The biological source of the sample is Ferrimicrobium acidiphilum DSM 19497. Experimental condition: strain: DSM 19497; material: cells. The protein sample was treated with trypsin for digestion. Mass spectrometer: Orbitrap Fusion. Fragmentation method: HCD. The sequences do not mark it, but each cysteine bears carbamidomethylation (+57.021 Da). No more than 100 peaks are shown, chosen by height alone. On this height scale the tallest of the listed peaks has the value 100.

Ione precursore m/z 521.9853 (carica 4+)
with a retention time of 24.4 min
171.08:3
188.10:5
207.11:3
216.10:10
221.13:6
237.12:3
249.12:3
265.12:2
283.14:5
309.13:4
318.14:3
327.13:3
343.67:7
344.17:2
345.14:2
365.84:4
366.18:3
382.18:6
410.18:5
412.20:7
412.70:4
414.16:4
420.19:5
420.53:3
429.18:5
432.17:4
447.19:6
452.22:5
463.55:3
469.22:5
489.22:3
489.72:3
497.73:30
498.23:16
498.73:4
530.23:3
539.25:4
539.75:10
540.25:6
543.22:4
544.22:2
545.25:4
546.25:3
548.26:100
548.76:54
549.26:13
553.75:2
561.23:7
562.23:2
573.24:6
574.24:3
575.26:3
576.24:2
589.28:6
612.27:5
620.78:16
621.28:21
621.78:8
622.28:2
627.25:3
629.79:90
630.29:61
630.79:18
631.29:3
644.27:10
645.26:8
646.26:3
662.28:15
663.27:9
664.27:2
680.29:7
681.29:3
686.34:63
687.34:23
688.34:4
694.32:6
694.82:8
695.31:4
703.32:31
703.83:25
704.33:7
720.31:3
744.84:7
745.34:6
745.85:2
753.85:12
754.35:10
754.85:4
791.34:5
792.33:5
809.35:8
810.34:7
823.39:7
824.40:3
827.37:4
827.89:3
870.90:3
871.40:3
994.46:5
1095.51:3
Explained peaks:
y(3)	452.22
y(4)	589.28
y(5)	686.34
y(5)(2+)	343.67
y(6)	823.39
y(6)(2+)	412.20
y(7)(2+)	469.22
y(8)	994.46
y(8)(2+)	497.73
y(9)	1095.51
y(9)(2+)	548.26
y(9)(3+)	365.84
y(10)(2+)	629.79
y(10)(3+)	420.19
y(11)(2+)	703.32
y(12)(2+)	753.85
y(14)(2+)	870.90
b(2)	216.10
b(3)	345.14
b(4)	432.17
b(6)	680.29
b(7)	827.37
b(14)(3+)	545.25
y(8)-NH3(2+)	489.22
y(9)-H2O(2+)	539.25
y(9)-NH3(2+)	539.75
y(10)-H2O(2+)	620.78
y(10)-NH3(2+)	621.28
y(11)-H2O(2+)	694.32
y(11)-NH3(2+)	694.82
y(12)-H2O(2+)	744.84
b(3)-H2O	327.13
b(4)-H2O	414.16
b(5)-H2O	561.23
b(6)-H2O	662.28
b(7)-H2O	809.35
b(7)-NH3	810.34
a(2)	188.10
internal-FT-CO	221.13
internal-YT-CO	237.12
internal-FT	249.12
internal-YT	265.12
internal-GNH	309.13
internal-TGNH	410.18
y(5)(2+) iso1	344.17
y(9)(3+) iso1	366.18
y(6)(2+) iso1	412.70
y(10)(3+) iso1	420.53
y(8)-NH3(2+) iso1	489.72
y(8)(2+) iso1	498.23
y(8)(2+) iso2	498.73
y(9)-NH3(2+) iso1	540.25
y(9)(2+) iso1	548.76
y(9)(2+) iso2	549.26
y(10)-NH3(2+) iso1	621.78
y(10)-NH3(2+) iso2	622.28
y(10)(2+) iso1	630.29
y(10)(2+) iso2	630.79
y(10)(2+) iso3	631.29
b(6) iso1	681.29
y(5) iso1	687.34
y(5) iso2	688.34
y(11)-NH3(2+) iso1	695.31
y(11)(2+) iso1	703.83
y(11)(2+) iso2	704.33
y(12)-H2O(2+) iso1	745.34
y(12)-H2O(2+) iso2	745.85
y(12)(2+) iso1	754.35
y(12)(2+) iso2	754.85
y(6) iso1	824.40
y(14)(2+) iso1	871.40
Candidates, best first:
#1 NTESFTFYTGNHPHNYR (firm, 99%)
PTMs: none
Elemental formula: C93H125N27O29
Precursor mass error: -0.7 ppm
Matched intensity: 88%
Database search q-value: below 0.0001
Taxon: Ferrimicrobium acidiphilum
Order taken from the database: N1-T2, N15-R17